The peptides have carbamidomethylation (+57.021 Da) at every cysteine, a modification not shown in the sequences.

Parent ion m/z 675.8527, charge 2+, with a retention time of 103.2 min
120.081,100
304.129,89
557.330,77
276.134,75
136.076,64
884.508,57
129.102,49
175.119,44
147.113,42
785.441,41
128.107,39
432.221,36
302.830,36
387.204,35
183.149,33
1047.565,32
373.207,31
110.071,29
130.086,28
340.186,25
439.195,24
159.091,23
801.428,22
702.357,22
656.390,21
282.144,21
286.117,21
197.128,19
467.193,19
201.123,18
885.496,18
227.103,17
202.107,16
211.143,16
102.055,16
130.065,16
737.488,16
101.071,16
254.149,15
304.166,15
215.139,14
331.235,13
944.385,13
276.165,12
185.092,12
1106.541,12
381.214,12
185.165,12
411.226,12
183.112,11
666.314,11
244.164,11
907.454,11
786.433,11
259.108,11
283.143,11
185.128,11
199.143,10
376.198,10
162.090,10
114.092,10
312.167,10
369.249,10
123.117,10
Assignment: [Acetyl]-NFYVEVPELAK (prob. 80%)
Fragment annotation:
  147.113 y1
  331.235 y3
  557.330 y5
  785.441 y7
  884.508 y8
  1047.565 y9
  304.129 b2
  467.193 b3
  129.102 y1-H2O
  130.086 y1-NH3
  201.123 y2-NH3
  286.117 b2-H2O
  276.134 a2
  439.195 a3
  185.128 internal LA
  197.128 internal VP
  227.103 internal PE
  340.186 internal PEL
  411.226 internal PELA
  102.055 immonium E
  120.081 immonium F
  136.076 immonium Y

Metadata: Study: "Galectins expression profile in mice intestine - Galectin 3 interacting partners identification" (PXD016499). Source organism: Mus musculus. The sample: strain: C57BL/6; material: jejunum enterocytes. The protease here was trypsin. The fragments were produced by HCD.